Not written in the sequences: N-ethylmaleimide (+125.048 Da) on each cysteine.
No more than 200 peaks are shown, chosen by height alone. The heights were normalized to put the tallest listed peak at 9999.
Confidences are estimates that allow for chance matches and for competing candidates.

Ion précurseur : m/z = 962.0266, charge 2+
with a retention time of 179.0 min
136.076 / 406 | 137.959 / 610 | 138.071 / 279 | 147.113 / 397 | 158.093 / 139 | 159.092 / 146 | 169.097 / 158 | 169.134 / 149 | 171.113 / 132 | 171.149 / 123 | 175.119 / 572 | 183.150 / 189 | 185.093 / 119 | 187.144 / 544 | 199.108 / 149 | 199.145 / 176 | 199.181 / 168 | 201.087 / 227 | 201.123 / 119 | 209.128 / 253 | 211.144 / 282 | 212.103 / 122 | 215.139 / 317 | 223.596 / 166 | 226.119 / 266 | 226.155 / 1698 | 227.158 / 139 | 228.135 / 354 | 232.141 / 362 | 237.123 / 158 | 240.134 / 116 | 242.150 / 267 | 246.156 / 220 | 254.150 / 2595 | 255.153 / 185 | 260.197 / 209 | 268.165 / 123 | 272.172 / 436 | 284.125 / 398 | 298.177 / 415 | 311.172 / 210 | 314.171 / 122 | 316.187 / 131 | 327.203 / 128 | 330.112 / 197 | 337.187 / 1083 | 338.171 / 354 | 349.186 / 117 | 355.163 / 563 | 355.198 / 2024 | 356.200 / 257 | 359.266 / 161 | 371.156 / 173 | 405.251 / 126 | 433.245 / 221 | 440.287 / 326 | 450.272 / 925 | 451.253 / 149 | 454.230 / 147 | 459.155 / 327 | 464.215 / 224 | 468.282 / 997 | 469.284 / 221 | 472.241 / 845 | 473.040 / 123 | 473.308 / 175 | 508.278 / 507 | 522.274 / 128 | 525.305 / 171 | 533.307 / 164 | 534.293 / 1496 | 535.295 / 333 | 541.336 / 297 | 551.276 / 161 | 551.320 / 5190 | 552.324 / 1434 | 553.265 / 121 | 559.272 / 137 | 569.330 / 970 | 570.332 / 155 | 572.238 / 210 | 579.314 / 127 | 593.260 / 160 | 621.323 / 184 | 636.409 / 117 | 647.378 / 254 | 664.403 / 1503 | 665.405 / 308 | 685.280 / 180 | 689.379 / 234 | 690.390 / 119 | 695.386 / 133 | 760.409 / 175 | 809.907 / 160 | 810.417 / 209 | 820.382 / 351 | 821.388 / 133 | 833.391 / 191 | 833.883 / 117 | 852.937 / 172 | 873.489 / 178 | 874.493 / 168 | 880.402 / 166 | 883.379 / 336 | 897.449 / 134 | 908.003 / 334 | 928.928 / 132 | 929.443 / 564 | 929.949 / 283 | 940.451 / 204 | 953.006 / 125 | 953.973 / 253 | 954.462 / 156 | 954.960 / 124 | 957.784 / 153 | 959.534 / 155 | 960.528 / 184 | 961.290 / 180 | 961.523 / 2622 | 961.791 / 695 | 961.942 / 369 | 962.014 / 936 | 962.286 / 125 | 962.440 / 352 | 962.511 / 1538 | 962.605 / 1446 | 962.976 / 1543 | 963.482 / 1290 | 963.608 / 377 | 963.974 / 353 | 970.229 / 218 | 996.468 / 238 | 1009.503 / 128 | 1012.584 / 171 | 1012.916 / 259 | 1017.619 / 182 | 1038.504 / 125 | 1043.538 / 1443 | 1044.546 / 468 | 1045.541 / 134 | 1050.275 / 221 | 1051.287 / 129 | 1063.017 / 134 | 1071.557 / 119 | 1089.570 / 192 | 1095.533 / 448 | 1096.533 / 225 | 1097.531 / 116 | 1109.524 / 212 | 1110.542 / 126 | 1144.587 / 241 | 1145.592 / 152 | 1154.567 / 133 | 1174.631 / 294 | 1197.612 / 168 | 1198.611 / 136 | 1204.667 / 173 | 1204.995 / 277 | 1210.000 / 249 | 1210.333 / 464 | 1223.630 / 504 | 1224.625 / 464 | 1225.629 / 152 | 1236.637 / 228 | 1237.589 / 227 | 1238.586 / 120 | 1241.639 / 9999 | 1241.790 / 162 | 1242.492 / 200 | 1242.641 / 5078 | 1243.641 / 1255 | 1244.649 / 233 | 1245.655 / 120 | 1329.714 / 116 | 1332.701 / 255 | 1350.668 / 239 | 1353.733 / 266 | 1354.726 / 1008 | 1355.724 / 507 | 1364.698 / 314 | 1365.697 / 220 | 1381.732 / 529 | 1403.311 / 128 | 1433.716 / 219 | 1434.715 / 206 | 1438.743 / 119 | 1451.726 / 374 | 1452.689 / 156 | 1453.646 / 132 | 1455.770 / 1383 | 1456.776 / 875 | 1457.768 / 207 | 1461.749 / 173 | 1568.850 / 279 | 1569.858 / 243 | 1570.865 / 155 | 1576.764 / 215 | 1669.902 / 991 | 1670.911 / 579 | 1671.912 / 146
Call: [Delta:H(2)C(2)]-QVTITIPTPQENTDIVK, 0.90
Mods: an acetaldehyde adduct on the N-terminus
Calculated monoisotopic mass: 1922.0361 Da
Precursor error: +1.3 ppm
Share of listed intensity explained: 57%
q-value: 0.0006
Taxon: Drosophila melanogaster
Precursor neutral mass: 1922.039 Da
Fragment matches:
ion	m/z
y1	147.113
internal PT-CO	171.113
internal IP-CO	183.150
internal TI-CO	187.144
internal PT	199.108
internal VT	201.123
internal IP	211.144
internal TI	215.139
internal PQ	226.119
a2	226.155
a2 13C	227.158
b2-NH3	237.123
b2	254.150
b2 13C	255.153
internal TIT-H2O	298.177
internal TIT	316.187
a3	327.203
b3-H2O	337.187
b3-NH3	338.171
internal PQE	355.163
b3	355.198
b3 13C	356.200
y3	359.266
a4	440.287
b4-H2O	450.272
b4-NH3	451.253
b4	468.282
b4 13C	469.284
y9++	522.274
a5	541.336
b5-H2O	551.320
b5-H2O 13C	552.324
internal PTPQE	553.265
b5	569.330
b5 13C	570.332
y11++	621.323
b6-H2O	664.403
b6-H2O 13C	665.405
internal PQENTD	685.280
y6	689.379
y9	1043.538
y9 13C	1044.546
y9 13C2	1045.541
y10	1144.587
y10 13C	1145.592
y11-H2O	1223.630
y11-H2O 13C	1224.625
y11-H2O 13C2	1225.629
y11	1241.639
y11 13C	1242.641
y11 13C2	1243.641
y11 13C3	1244.649
y12	1354.726
y12 13C	1355.724
y13-NH3	1438.743
y13	1455.770
y13 13C	1456.776
y13 13C2	1457.768
y14	1568.850
y14 13C	1569.858
y14 13C2	1570.865
y15	1669.902
y15 13C	1670.911
y15 13C2	1671.912

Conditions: Sampled organism(s): Drosophila melanogaster. The study asks how the E3 ubiquitin ligase Hakai contributes to the m6A mRNA methyltransferase complex in Drosophila S2R+ cells. Proteome analyses compared Hakai-depleted cells with lacZ dsRNA control cells using SILAC forward and reverse label swaps, and label-free proteomes were acquired for control knockdowns. Experimental condition: strain: S2R+; material: cells; genotype: control knockdown (lacZ dsRNA). The protein sample was treated with trypsin for digestion. Run on Q Exactive Plus, fragmented with HCD.